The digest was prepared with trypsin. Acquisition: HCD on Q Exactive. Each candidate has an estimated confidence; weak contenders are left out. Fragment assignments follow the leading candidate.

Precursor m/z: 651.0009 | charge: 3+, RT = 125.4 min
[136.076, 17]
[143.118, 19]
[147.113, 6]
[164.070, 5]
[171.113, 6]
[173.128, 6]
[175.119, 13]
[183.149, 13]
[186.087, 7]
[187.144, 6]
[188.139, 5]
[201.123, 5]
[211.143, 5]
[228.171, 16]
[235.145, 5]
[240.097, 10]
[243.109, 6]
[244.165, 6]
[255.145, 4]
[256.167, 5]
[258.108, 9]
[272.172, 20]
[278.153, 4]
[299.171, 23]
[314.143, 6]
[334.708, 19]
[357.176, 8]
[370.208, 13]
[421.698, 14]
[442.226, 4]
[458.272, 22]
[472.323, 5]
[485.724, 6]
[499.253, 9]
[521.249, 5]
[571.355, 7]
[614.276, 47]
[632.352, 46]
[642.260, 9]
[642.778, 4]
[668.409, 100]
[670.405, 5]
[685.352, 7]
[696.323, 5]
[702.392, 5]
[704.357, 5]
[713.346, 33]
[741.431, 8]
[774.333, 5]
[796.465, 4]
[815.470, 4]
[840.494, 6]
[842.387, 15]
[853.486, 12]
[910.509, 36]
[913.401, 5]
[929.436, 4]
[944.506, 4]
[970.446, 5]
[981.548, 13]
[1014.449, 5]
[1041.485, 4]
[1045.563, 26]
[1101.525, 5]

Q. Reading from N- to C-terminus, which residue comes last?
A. Arginine (R).

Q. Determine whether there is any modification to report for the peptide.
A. Yes, the peptide bears carbamidomethylation on the N-terminus.

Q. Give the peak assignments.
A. y1 = 175.12; y2 = 272.17; y4 = 458.27; y5 = 571.36; y6 = 668.41; y6^2 = 334.71; y7 = 796.47; y8 = 853.49; y9 = 910.51; y10 = 981.55; b1 = 171.11; b2 = 299.17; b3 = 370.21; b4 = 499.25; b5 = 614.28; b6 = 713.35; b7 = 842.39; b8 = 970.45; b9 = 1041.49; y2-17 = 255.15; b6-17 = 696.32; a1 = 143.12; a6 = 685.35; int IS-28 = 173.13; int PI-28 = 183.15; int GQ = 186.09; int IS = 201.12; int PI = 211.14; int EQ-18 = 240.10; int GGQ = 243.11; int EQ = 258.11; int QAGG = 314.14; int VEQ = 357.18

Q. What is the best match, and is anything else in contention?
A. (cam)-IQAEDVEQAGGQPISVPR 90%

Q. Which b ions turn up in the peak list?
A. b1, b2, b3, b4, b5, b6, b7, b8 and b9.

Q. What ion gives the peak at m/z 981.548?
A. At m/z 981.548 the ion is y10, which denotes the last 10 residues (AGGQPISVPR), charge 1+.

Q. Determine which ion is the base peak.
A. The peak at m/z 668.409 is y6: the last 6 residues (PISVPR), charge 1+.

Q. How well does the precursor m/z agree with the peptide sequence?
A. Referenced to the computed m/z of 651.0008, the error is +0.1 ppm.